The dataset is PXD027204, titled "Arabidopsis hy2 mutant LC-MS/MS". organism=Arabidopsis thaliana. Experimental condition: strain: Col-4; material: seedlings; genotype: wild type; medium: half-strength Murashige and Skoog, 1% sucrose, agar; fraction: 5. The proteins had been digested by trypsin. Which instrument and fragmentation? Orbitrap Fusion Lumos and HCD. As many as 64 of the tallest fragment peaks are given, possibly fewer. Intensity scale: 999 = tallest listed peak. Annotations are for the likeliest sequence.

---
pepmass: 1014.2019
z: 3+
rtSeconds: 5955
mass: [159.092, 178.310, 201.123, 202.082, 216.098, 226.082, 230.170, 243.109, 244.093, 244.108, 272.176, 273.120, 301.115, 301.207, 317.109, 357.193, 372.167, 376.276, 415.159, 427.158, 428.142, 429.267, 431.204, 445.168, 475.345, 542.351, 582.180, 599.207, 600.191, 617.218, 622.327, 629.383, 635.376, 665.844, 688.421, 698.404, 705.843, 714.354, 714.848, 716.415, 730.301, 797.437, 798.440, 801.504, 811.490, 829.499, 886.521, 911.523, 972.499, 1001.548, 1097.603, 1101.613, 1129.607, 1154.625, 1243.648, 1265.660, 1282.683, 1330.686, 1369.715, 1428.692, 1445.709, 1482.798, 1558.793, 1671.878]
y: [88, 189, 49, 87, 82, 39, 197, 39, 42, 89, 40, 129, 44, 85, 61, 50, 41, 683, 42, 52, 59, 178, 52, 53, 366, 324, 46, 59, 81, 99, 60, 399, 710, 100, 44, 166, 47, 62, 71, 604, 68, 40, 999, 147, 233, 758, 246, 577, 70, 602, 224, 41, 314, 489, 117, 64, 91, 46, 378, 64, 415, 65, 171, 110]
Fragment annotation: 159.092 is immonium W | 201.123 is int LS | 202.082 is int NS | 216.098 is int SQ | 230.170 is tag ion | 243.109 is int QN | 244.093 is int DQ | 244.108 is int GW | 273.120 is int SQG | 301.115 is int GDQ | 301.207 is b1 | 317.109 is int NSD | 357.193 is int GWL | 372.167 is int QGW | 376.276 is y1 | 415.159 is int GDQN | 429.267 is b2 | 445.168 is int DQNS | 475.345 is y2 | 542.351 is b3 | 629.383 is b4 | 635.376 is y3 | 688.421 is a5 | 698.404 is b5-18 | 716.415 is b5 | 798.440 is y4 | 801.504 is a6 | 811.490 is b6-18 | 829.499 is b6 | 886.521 is b7 | 911.523 is y5 | 1001.548 is b8 | 1097.603 is y6 | 1101.613 is a9 | 1129.607 is b9 | 1154.625 is y7 | 1243.648 is b10 | 1265.660 is y8-17 | 1282.683 is y8 | 1330.686 is b11 | 1369.715 is y9 | 1428.692 is b12-17 | 1445.709 is b12 | 1482.798 is y10 | 1558.793 is b13 | 1671.878 is b14
Best match: [TMT6plex]-AQLSSIGDQNSDLISQGWLYC[Carbamidomethyl]VK[TMT6plex] (99%)
Elemental formula: C128[13C]8H216N32[15N]2O42S; Error: +3.2 ppm; Share of listed intensity explained: 90%; Bond coverage: 22 of 22; Precursor neutral mass: 3039.584 Da